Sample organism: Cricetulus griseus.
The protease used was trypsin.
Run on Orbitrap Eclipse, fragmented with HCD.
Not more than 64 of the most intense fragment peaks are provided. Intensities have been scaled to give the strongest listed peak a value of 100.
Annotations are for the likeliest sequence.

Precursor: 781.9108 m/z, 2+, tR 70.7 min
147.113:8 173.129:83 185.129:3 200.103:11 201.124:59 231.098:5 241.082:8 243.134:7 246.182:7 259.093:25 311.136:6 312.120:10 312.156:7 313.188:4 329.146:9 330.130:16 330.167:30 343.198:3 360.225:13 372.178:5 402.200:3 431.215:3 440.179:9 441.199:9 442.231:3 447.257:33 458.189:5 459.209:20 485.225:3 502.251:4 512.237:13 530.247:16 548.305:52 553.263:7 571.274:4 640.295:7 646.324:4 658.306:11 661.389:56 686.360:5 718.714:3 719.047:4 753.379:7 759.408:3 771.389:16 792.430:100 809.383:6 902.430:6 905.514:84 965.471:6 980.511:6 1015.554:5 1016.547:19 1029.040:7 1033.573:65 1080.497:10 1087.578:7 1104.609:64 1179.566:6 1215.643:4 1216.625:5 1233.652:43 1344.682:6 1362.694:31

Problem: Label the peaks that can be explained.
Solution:
147.113  y1 +K
246.182  y2 +V
360.225  y3 +N
447.257  y4 +S
548.305  y5 +T
661.389  y6 +L
792.430  y7 +M
905.514  y8 +L
1033.573  y9 +Q
1104.609  y10 +A
1233.652  y11 +E
1362.694  y12 +E
201.124  b2 +SL
330.167  b3 +E
459.209  b4 +E
530.247  b5 +A
658.306  b6 +Q
771.389  b7 +L
902.430  b8 +M
343.198  y3-NH3
1015.554  y9-H2O
1016.547  y9-NH3
1087.578  y10-NH3
1215.643  y11-H2O
1216.625  y11-NH3
1344.682  y12-H2O
312.156  b3-H2O
441.199  b4-H2O
512.237  b5-H2O
640.295  b6-H2O
753.379  b7-H2O
173.129  a2
431.215  a4
502.251  a5
200.103  internal AQ
231.098  internal EE-CO
241.082  internal EE-H2O
243.134  internal LE
259.093  internal EE
311.136  internal EAQ-H2O
312.120  internal EEA-H2O
313.188  internal AQL
329.146  internal EAQ
330.130  internal EEA
372.178  internal LEE
402.200  internal TSNV
442.231  internal EAQL
458.189  internal EEAQ

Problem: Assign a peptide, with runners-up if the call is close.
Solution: SLEEAQLMLTSNVK (prob. 0.99)

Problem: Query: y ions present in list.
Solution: y1, y2, y3, y4, y5, y6, y7, y8, y9, y10, y11 and y12.

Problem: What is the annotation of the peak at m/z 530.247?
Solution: m/z: 530.247 | Ion: b5 | Description: the first 5 residues (SLEEA), charge 1+

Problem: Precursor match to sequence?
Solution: The m/z calculates to 781.9084, so the error is +3.1 ppm.